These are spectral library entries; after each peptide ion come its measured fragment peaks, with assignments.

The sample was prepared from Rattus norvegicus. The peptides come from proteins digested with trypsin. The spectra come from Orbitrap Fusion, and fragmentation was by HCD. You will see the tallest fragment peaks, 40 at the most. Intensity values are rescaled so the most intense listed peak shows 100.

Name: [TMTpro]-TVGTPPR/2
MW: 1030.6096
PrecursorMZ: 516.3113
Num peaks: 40
173.4999 30
175.1190 32 y1
191.1180 6
212.1394 22
213.1235 5
230.1701 14
255.1451 25 y2-NH3
272.1719 7 y2
305.2145 11 intact tag
309.1920 21
327.2025 5
351.2126 7 y3-H2O
352.1978 100 y3-NH3
369.2244 46 y3
406.2621 20 b1
494.2988 23
505.3307 12 b2
507.3065 8 prec-H2O++
527.2926 6 y5
562.3517 25 b3
566.3464 8
619.3728 14
626.3615 14 y6
635.4050 17 a4
645.3891 18 b4-H2O
663.3994 44 b4
802.4531 13
826.4536 5
827.4543 7
830.4648 6
831.4684 10
833.4716 10
853.4595 10
859.4745 10
870.4808 43
871.4802 97
874.4918 56
875.4940 62
876.4988 94
900.4815 6
Assignment confidence: 0.99

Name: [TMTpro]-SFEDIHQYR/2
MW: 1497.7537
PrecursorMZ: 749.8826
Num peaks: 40
158.0923 15 y1-NH3
173.4979 36
173.5026 14
175.1190 62 y1
230.1702 47
233.1803 17
251.1501 16
266.1246 22
272.1717 80
305.2143 38 intact tag
323.2248 13
338.1818 17 y2
348.2565 34
364.2516 14 a1
392.2465 57 b1
451.3198 13
463.2835 26
466.2404 12 y3
517.2674 18 b6++
520.3050 42
525.7804 14
581.2964 15 b7++
586.2729 18 y4-NH3
591.3784 32
603.2990 18 y4
619.3731 66
637.3838 18
716.3833 100 y5
783.3839 63 b4
831.4099 19 y6
877.4322 11
896.4684 23 b5
945.4433 12
1325.6248 11
1326.6193 12
1337.6226 16
1338.6238 51
1341.6353 30
1342.6394 33
1343.6407 48
Assignment confidence: 0.99

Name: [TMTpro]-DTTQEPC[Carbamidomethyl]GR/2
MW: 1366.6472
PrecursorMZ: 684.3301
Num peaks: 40
158.0923 8 y1-NH3
173.5017 7
175.1189 16 y1
230.0957 8 int. PC[Carbamidomethyl]-CO
230.1701 11
232.1402 8 y2
258.0905 20 int. PC[Carbamidomethyl]
315.1121 5 int. PC[Carbamidomethyl]G
332.1385 11
369.1226 6
375.1445 10 y3-NH3
420.2412 26 b1
429.1913 16
472.1969 37 y4-NH3
489.2236 100 y4
492.2830 6
521.2888 9 b2
618.2661 7 y5
622.3361 9 b3
662.3173 6
746.3245 5 y6
750.3950 16 b4
847.3724 8 y7
851.4423 8 a5
879.4374 34 b5
904.3931 6
948.4198 75 y8
1063.4468 5
1138.4899 7
1168.5077 4
1189.4961 7
1192.5066 5
1193.5059 6
1194.5134 8
1195.5117 13
1206.5172 33
1207.5175 49
1210.5287 39
1211.5319 48
1212.5358 66
Assignment confidence: 0.99